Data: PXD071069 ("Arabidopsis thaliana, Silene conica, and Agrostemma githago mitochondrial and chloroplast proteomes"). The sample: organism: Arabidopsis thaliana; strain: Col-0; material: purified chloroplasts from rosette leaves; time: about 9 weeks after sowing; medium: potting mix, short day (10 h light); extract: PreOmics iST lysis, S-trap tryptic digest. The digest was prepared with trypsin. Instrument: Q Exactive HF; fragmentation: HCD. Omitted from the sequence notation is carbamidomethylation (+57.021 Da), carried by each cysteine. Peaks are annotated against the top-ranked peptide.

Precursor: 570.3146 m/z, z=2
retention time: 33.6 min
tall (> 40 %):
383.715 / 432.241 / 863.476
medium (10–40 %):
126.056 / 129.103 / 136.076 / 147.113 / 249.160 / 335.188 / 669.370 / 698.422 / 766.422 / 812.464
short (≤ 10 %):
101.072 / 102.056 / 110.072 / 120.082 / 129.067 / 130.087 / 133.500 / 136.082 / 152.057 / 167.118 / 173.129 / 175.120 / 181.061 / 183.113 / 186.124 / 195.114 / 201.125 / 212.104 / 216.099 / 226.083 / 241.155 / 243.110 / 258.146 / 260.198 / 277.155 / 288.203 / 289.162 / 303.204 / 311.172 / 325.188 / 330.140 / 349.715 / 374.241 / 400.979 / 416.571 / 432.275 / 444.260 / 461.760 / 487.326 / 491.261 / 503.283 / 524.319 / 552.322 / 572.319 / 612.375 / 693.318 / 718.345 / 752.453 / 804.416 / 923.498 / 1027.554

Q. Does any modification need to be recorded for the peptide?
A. No modification to report.

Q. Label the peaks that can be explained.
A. 101.072 (immonium Q), 136.076 (immonium Y), 167.118 (int PP-CO), 175.120 (y1), 195.114 (int PP), 249.160 (a2), 277.155 (b2), 335.188 (y6++), 383.715 (y7++), 432.241 (y8++), 444.260 (y4), 491.261 (int PPPQA), 572.319 (y5), 669.370 (y6), 766.422 (y7), 863.476 (y8)

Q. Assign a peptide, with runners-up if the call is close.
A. YLPPPQAPTR
Match confidence: firm

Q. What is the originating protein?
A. (thale cress) hypothetical protein (At1g15060, A0A384L9K6, Arabidopsis thaliana), residues 86 to 95; it is shared, with other genes numbering 1.